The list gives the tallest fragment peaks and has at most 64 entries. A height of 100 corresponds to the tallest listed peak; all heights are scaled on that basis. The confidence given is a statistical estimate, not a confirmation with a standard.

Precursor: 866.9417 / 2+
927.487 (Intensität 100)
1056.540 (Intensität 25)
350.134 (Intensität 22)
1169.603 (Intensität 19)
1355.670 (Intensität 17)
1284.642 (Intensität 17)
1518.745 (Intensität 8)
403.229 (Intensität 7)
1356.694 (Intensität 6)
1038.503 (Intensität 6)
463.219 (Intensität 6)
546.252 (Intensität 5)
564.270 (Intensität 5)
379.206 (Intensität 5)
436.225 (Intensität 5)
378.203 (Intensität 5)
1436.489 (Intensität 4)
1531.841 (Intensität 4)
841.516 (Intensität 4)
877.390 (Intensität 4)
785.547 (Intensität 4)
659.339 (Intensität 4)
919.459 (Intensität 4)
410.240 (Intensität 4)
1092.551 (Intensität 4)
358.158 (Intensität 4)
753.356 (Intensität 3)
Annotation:
mz,ion
350.134,int. YAD
358.158,int. DLE
378.203,b3
403.229,y3
410.240,int. PNVV
463.219,int. IYAD
546.252,b5-H2O
564.270,b5
659.339,b6-H2O
927.487,y8
1038.503,y9-H2O
1056.540,y9
1169.603,y10
1284.642,y11
1355.670,y12
1518.745,y13
Top hit: TIYADLEPNVVDEVR
How sure: near certain, 99%
Other candidates: nothing close
PTMs: none
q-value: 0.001
Precursor neutral mass: 1731.869 Da
Stretches of unproven order: T1-I2, P8-D12, E13-R15

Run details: Conditions of this sample: organism: Aspergillus nidulans. Proteins were digested with trypsin. Acquisition: HCD on Q Exactive.